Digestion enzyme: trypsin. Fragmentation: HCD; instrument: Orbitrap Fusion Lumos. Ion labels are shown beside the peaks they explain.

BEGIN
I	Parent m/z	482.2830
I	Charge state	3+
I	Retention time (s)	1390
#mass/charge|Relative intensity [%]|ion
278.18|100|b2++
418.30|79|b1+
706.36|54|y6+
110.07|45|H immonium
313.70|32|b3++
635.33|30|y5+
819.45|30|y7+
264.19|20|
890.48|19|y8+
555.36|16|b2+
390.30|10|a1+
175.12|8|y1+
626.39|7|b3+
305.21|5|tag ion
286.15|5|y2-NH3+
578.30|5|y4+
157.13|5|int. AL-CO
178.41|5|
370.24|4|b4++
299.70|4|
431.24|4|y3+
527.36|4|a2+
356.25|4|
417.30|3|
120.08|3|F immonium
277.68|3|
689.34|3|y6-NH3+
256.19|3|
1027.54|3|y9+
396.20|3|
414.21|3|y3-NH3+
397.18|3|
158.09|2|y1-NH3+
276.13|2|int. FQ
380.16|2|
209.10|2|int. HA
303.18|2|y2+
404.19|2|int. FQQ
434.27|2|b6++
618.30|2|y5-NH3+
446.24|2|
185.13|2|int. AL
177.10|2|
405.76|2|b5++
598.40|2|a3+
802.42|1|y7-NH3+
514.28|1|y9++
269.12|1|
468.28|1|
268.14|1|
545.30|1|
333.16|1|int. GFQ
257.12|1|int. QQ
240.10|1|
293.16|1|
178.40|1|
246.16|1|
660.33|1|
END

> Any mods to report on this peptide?
Yes. Modification entry: a TMTpro tag on the N-terminus.

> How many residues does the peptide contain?
Length: 10 residues.

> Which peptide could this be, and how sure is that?
[TMTpro]-LHALAGFQQR
How sure: high

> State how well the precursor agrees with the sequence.
The mass error is 0.0 ppm, as the calculated m/z is 482.2830.

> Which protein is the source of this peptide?
28S rRNA (cytosine-C(5))-methyltransferase (NSUN5, Q96P11), residues 331 to 340 (shared; other genes: 2).

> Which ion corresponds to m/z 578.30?
The ion y4+ gives the peak at m/z 578.30; it corresponds to the last 4 residues (FQQR), charge 1+.